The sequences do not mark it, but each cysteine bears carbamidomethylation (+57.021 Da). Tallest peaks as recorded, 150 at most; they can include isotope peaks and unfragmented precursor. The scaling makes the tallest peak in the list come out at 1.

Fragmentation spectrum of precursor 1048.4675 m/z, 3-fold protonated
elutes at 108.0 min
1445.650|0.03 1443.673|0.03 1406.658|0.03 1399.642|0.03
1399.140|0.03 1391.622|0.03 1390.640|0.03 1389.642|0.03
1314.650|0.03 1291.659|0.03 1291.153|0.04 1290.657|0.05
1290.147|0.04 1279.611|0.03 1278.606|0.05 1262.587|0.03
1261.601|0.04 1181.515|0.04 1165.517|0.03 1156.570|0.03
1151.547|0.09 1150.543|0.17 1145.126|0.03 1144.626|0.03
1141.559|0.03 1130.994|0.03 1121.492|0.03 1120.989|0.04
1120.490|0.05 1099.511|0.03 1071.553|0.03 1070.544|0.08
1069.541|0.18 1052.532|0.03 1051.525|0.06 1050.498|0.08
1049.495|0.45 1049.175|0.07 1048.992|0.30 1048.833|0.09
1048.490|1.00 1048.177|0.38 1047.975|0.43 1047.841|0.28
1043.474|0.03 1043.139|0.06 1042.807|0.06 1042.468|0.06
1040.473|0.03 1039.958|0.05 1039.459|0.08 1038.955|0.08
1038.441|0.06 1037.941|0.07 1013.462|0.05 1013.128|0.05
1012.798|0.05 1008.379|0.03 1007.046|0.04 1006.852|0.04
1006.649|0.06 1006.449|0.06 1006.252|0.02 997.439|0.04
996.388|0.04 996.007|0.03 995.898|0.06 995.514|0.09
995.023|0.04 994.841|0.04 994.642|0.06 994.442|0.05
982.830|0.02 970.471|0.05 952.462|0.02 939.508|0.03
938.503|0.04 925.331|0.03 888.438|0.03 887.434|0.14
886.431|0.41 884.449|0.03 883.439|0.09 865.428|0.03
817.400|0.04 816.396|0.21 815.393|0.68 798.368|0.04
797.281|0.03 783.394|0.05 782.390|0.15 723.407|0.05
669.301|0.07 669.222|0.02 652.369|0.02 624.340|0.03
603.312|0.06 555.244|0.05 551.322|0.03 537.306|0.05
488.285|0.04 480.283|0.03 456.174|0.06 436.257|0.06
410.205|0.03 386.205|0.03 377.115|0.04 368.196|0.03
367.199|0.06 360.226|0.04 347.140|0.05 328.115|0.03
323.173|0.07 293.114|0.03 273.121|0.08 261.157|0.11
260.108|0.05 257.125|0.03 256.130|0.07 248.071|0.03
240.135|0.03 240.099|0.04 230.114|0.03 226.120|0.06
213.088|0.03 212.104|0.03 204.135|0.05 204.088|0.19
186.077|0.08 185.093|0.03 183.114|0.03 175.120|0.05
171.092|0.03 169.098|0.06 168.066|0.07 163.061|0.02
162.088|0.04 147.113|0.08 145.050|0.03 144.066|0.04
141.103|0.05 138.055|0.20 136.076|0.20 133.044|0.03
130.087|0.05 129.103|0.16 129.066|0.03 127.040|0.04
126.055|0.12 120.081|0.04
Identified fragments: 147.11 [y(1)], 261.16 [y(2)], 360.23 [y(3)], 488.29 [y(4)], 603.31 [y(5)], 815.39 [y(7)], 886.43 [y(8)], 1150.54 [y(10)], 1278.61 [y(11)], 1406.66 [y(12)], 1037.94 [y(17)²⁺], 1130.99 [y(19)²⁺], 1181.52 [y(20)²⁺], 1399.14 [y(24)²⁺], 260.11 [b(2)], 347.14 [b(3)], 669.30 [b(6)], 782.39 [b(7)], 883.44 [b(8)], 970.47 [b(9)], 1069.54 [b(10)], 1156.57 [b(11)], 1445.65 [b(13)], 129.10 [y(1)-H2O], 130.09 [y(1)-NH3], 798.37 [y(7)-NH3], 1389.64 [y(12)-NH3], 1390.64 [y(24)-NH3²⁺], 865.43 [b(8)-H2O], 952.46 [b(9)-H2O], 1051.53 [b(10)-H2O], 1042.47 [p-H2O³⁺], 141.10 [int(AP-CO)], 169.10 [int(AP)], 185.09 [int(SP)], 212.10 [int(QT-H2O)], 213.09 [int(PD)], 226.12 [int(PQ)], 230.11 [int(QT)], 248.07 [int(CS)], 257.13 [int(QQ)], 293.11 [int(EY)], 323.17 [int(PPQ)], 328.12 [int(PDD)], 377.12 [int(SCE)], 410.21 [int(SPPQ)], 436.26 [int(PPQI)], 456.17 [int(PDDQ)], 537.31 [int(PPQIT)], 555.24 [int(PDDQV)], 624.34 [int(PPQITS)], 133.04 [immonium C(cam)], 136.08 [immonium Y], 783.39 [b(7) M+1], 816.40 [y(7) M+1], 817.40 [y(7) M+2], 884.45 [b(8) M+1], 887.43 [y(8) M+1], 888.44 [y(8) M+2], 1038.44 [y(17)²⁺ M+1], 1042.81 [p-H2O³⁺ M+1], 1043.14 [p-H2O³⁺ M+2], 1043.47 [p-H2O³⁺ M+3], 1052.53 [b(10)-H2O M+1], 1070.54 [b(10) M+1], 1071.55 [b(10) M+2], 1151.55 [y(10) M+1], 1279.61 [y(11) M+1], 1399.64 [y(24)²⁺ M+1]
Best hit: VCSPPQITSVSCEYEQQTYAPDDQVNK (confidence 99%)
Mods: only the fixed ones; Chemical formula: C132H203N35O50S2; Error: -1.7 ppm; Backbone bonds with an ion: 19 of 26; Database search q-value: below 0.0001; Species: Bombyx mori

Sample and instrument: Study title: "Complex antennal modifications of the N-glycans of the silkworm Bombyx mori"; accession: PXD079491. This sample is of Bombyx mori origin. Silkworm proteins, HILIC-enriched and trypsin-digested in solution (or gel bands in-gel digested), run on an Ultimate 3000 nano-HPLC with PepMap precolumn and a Q Exactive HF by LC-MS/MS. Recorded for this sample: extract: HILIC glycopeptide enrichment, trypsin in-solution digest. Protease for the digest: trypsin. Spectra from Q Exactive HF, fragmentation method HCD.